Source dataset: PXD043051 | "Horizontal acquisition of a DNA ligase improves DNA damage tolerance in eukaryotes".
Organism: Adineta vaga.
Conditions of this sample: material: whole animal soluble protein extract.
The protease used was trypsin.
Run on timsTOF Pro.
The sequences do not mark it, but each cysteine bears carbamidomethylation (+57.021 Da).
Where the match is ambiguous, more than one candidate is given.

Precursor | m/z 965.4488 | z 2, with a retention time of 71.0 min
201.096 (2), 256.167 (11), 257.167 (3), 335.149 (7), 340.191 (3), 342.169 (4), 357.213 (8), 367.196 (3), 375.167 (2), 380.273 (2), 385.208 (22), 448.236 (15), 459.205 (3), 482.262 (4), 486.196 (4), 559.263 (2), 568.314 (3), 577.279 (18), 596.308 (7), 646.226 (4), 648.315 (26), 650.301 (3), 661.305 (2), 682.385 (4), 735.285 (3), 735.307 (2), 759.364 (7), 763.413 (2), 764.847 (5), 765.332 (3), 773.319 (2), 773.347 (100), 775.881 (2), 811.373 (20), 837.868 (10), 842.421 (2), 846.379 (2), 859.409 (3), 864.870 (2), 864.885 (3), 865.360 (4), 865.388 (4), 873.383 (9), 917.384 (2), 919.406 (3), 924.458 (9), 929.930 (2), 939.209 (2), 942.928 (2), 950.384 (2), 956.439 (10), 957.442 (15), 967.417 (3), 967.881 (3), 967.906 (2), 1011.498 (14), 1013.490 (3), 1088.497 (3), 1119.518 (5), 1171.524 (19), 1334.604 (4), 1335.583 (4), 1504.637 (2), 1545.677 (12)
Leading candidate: ALAEPNYCSLYAELCR
ID confidence: secure, 99%
Lower-ranked matches: none in contention
Modified residues: only the fixed ones; Elemental formula: C83H128N22O27S2; Monoisotopic mass: 1928.8761 Da; Bonds covered: 14 of 15; Order taken from the database: C15-R16
Peak labels:
256.167 → b3
335.149 → y2
357.213 → a4
367.196 → b4-H2O
375.167 → PNY internal
385.208 → b4
448.236 → y3
482.262 → b5
559.263 → y4-H2O
568.314 → a6
577.279 → y4
596.308 → b6
648.315 → y5
759.364 → b7
773.347 → y12++
811.373 → y6
837.868 → y13++
864.870 → y14-NH3++
873.383 → y14++
919.406 → b8
924.458 → y7
929.930 → y15++
956.439 → prec-H2O++
1011.498 → y8
1119.518 → b10
1171.524 → y9
1334.604 → y10
1545.677 → y12